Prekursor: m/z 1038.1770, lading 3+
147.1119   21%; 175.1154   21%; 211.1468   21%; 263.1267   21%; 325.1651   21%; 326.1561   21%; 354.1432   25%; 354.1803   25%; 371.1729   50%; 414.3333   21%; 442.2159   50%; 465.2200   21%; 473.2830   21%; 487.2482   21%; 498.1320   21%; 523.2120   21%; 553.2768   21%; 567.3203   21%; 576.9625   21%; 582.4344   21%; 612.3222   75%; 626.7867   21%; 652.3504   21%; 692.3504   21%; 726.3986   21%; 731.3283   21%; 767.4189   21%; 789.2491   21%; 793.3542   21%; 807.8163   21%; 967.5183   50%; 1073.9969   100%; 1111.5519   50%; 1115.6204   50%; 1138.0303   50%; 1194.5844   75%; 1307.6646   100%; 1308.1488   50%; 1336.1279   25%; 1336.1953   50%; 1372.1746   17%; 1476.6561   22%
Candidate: C(+57.02)PIAGLLIEPIQSEGGDNHGSAEFFQGLR
P(correct): 90%
Elemental formula: C136H210N38O44S
Error: +0.3 ppm
Intensity explained: 39%
Bond coverage: 10 of 28
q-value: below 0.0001
Measured neutral mass: 3111.509 Da
Order not shown by the fragments: C1-I3, P10-H19, G20-E23, Q26-R29
Assigned peaks: 1307.6646: y24++ | 612.3222: b6 | 1194.5844: y22++ | 371.1729: b3 | 442.2159: b4 | 967.5183: b9 | 1111.5519: y10 | 1138.0303: y21++ | 473.2830: y4 | 767.4189: y6

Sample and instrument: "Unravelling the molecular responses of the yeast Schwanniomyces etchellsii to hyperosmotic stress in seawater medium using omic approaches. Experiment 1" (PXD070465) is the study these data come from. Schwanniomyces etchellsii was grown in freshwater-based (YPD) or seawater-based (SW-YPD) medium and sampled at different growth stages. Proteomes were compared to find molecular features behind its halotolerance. Conditions of this sample: organism: Schwanniomyces etchellsii; strain: CECT 11406; material: yeast cells. Enzyme: trypsin. Instrument for these spectra: TripleTOF 6600+.